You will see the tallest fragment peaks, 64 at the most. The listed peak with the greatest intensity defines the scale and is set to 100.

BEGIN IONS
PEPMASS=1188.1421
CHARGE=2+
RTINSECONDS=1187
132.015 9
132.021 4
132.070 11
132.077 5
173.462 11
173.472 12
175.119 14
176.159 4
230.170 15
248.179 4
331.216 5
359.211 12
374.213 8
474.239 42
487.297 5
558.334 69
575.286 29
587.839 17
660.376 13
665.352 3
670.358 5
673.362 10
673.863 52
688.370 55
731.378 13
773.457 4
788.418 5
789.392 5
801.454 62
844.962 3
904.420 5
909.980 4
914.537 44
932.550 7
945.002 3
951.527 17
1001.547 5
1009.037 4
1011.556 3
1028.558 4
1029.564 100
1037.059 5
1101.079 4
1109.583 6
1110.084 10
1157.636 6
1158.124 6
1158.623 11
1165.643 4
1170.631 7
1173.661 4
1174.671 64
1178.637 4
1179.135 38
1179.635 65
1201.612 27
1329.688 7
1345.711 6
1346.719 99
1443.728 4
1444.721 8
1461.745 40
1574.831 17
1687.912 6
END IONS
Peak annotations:
175.119 y1
374.213 y3
487.297 y4
558.334 y5
673.362 y6
1174.671 y9
587.839 y9^2
1346.719 y11
673.863 y11^2
1461.745 y12
731.378 y12^2
1574.831 y13
1687.912 y14
951.527 y16^2
1009.037 y17^2
359.211 b1
474.239 b2
575.286 b3
688.370 b4
801.454 b5
914.537 b6
1029.564 b7
1201.612 b9
945.002 b14^2
1001.547 b15^2
1037.059 b16^2
1101.079 b17^2
1157.636 y9-17
1329.688 y11-17
665.352 y11-17^2
1443.728 y12-18
1444.721 y12-17
670.358 b4-18
1011.556 b7-18
331.216 a1
660.376 a4
773.457 a5
1179.135 p-18^2
1179.635 p-17^2
230.170 tag ion
Best match: (+229.16)-EDTIILN(+0.98)GDGSK(+229.16)DAIAQR, confident, 99%
Molecular formula: C95[13C]8H173N25[15N]2O36
Mass error: -2.1 ppm
Intensity explained: 87%
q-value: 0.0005
Protein match: Mitochondrial heat shock protein 60-like protein (CTHT_0006080, G0RYB3)
Organism: Chaetomium thermophilum
Stretches of unproven order: G8-D9, G10-K12

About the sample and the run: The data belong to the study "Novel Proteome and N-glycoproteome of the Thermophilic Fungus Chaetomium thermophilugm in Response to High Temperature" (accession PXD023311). The sample is from Thermochaetoides thermophila. Sample conditions: strain: CGMCC 3.17990; material: mycelium; medium: CCM medium; time: 3 days growth; temperature: 30, 50 and 55 °C mixed in one TMT set; fraction: 5. Digestion was done with trypsin. The instrument was Q Exactive Plus, and the fragmentation method was HCD.